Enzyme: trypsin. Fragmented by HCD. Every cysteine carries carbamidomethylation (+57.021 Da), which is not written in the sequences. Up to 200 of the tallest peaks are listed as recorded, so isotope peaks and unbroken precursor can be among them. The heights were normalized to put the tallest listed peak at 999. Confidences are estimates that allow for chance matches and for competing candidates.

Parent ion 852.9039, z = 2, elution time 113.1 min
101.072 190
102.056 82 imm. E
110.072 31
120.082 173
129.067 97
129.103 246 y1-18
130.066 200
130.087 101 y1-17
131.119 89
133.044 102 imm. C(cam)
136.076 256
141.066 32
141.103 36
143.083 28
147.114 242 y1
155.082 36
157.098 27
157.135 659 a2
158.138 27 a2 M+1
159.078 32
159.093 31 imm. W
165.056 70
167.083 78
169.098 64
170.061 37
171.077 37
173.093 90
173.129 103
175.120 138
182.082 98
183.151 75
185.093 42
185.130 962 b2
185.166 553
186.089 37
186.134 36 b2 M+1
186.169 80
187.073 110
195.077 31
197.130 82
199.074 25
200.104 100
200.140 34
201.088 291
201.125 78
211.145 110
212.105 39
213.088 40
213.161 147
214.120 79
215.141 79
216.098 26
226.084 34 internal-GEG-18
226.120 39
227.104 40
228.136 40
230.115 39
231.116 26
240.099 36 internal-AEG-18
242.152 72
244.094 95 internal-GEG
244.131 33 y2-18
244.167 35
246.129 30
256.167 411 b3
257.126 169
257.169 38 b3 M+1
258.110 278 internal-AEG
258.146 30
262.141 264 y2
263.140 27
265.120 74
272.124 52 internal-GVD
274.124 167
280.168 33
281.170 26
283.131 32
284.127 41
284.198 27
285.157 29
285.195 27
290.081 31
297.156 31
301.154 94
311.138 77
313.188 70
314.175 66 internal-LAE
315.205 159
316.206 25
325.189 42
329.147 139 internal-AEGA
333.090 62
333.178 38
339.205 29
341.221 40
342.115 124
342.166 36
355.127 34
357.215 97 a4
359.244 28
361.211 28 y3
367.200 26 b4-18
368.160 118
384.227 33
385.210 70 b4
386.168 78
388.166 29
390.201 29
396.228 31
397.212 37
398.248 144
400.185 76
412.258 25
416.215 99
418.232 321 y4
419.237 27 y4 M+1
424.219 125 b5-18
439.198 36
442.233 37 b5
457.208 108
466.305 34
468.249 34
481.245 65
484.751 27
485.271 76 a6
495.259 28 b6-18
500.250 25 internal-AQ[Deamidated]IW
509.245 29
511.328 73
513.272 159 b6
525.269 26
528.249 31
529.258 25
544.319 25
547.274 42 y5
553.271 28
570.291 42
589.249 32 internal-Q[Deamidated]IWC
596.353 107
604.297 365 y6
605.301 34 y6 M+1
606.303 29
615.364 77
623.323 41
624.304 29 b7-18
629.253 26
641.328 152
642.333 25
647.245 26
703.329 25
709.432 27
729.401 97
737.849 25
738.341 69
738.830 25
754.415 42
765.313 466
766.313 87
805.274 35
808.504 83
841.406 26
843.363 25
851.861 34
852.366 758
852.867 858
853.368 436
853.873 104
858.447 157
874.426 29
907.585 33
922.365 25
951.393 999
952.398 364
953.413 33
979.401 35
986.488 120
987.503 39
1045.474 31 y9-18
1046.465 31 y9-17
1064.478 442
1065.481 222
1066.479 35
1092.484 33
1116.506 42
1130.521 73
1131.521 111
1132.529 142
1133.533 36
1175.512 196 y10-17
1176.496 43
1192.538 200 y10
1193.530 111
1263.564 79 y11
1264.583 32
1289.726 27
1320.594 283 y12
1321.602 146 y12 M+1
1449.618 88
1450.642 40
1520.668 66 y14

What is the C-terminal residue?
Lysine (K)

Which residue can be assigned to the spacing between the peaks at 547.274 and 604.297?
Delta = 57.023; match: glycine (G) (residue mass 57.021).

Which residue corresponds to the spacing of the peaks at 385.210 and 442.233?
They sit 57.023 apart, and that matches glycine (G) (residue mass 57.021).

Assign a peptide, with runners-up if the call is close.
ALAEGAQ[Deamidated]IWCGEGVDK (confidence 0.99)

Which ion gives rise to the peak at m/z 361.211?
Peak at m/z 361.211, assigned y3: the last 3 residues (VDK), charge 1+.